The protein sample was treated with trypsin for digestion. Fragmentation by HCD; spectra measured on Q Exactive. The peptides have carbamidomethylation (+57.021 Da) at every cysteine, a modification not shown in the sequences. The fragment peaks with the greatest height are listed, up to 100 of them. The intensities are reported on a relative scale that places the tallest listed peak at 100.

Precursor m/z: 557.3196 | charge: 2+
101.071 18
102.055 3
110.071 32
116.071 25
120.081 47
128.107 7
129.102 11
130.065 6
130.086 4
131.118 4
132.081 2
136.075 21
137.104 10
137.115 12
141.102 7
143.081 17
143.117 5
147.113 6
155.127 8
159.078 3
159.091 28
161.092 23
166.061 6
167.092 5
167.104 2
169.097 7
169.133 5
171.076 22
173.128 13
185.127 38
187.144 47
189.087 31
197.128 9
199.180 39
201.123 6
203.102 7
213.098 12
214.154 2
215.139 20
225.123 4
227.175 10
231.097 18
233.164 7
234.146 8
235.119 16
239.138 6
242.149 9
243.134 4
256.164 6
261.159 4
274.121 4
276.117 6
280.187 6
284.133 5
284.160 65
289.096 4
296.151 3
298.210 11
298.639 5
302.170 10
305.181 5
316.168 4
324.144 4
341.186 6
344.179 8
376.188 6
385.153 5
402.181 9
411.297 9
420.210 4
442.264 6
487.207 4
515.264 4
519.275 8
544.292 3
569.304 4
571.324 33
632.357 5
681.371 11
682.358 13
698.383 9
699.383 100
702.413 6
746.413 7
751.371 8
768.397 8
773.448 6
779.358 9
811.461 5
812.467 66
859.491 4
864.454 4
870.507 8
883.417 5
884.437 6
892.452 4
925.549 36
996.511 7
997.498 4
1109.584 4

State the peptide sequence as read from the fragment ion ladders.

For precursor m/z 557.3196 and charge 2+: neutral mass 1112.625 Da.

y ladder from the C-terminus, baseline water + proton = 19.018:
y1 185.127: +166.109 = R(+10.01)
y2 298.210: +113.083 = L/I
y3 411.297: +113.087 = L/I
y4 571.324: +160.027 = C(+57.02)
y5 699.383: +128.059 = Q
y6 812.467: +113.084 = L/I
y7 925.549: +113.082 = L/I
From the final y ion to the whole peptide (MH+): 188.08 = a gap (could be S + T, in either order)

Beginning at a proton (1.007), read the b ions from the N-terminus:
b2 189.087: +188.080 = a gap (could be G + M, or S + T, in either order)
b3 302.170: +113.083 = L/I

Putting the steps together: (188.080 Da)LLQCLLR[+10.0083]. This is not a full sequence. Read L as L or I.

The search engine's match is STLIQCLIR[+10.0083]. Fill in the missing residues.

ST accounts for the 188.080 gap (calc. 188.080).
The whole peptide comes to 1112.625 Da, against 1112.625 measured.

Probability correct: 99%
Assignments: Imm-Q = 101.071, a2 = 161.092, b2-H2O = 171.076, y1 = 185.127, b2 = 189.087, b3-H2O = 284.160, y2 = 298.210, b3 = 302.170, int. IQC = 402.181, y3 = 411.297, int. LIQC = 515.264, y4 = 571.324, y5-NH3 = 682.358, y5 = 699.383, y6 = 812.467, y7 = 925.549